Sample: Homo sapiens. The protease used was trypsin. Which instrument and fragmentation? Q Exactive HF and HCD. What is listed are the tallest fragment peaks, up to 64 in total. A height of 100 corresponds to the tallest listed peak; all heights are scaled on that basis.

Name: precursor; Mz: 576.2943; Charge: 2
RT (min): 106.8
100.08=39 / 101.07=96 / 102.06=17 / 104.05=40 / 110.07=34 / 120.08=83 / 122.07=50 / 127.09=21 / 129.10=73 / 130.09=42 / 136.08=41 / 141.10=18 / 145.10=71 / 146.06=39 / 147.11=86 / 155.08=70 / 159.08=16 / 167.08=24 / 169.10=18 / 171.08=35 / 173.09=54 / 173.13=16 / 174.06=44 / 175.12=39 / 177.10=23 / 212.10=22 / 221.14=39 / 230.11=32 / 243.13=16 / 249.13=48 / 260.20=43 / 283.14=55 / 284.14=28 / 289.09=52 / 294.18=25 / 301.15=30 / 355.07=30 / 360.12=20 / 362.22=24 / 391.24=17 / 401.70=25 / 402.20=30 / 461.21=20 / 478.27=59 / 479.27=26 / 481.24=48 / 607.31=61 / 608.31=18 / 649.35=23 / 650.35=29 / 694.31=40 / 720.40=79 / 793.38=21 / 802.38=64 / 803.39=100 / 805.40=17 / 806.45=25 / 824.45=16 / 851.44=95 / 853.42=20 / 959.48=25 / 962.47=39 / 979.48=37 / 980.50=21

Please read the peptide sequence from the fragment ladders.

From precursor m/z 576.2943 and charge 2+, the neutral mass comes to 1150.574 Da.

y series read C-terminus first; origin at water plus a proton (19.018):
y1 147.11: +128.09 = K
y2 260.20: +113.09 = L/I
y3 391.24: +131.04 = M
y4 478.27: +87.03 = S
y5 607.31: +129.04 = E
y6 720.40: +113.09 = L/I
y7 851.44: +131.04 = M
From the final y ion to the full peptide (MH+): 300.14 = a mass that would fit H + Y, or N + W

With a proton (1.007) as the starting point, the b ladder from the N-terminus reads:
b2 173.09: +172.08 = a mass that would fit A + T
b3 301.15: +128.06 = Q

Reading, N- to C-terminus: [gap 172.08]QMLESMLK (unresolved stretches are given as masses). Leu and Ile weigh the same, so both are written L.

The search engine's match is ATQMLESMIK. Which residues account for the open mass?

- AT: calculated 172.085, observed 172.08
Its calculated mass is 1150.573 Da, and the precursor gives 1150.574.

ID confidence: confident, 99%
Ions assigned: 101.07: immonium Q, 851.44: y7, 147.11: y1, 720.40: y6, 129.10: y1-H2O, 145.10: a2, 155.08: b2-H2O, 607.31: y5, 478.27: y4, 283.14: b3-H2O, 173.09: b2, 481.24: y8-H2O(2+), 260.20: y2, 130.09: y1-NH3, 104.05: immonium M, 962.47: y8-NH3, 301.15: b3, 461.21: internal-MLES, 102.06: immonium E, 391.24: y3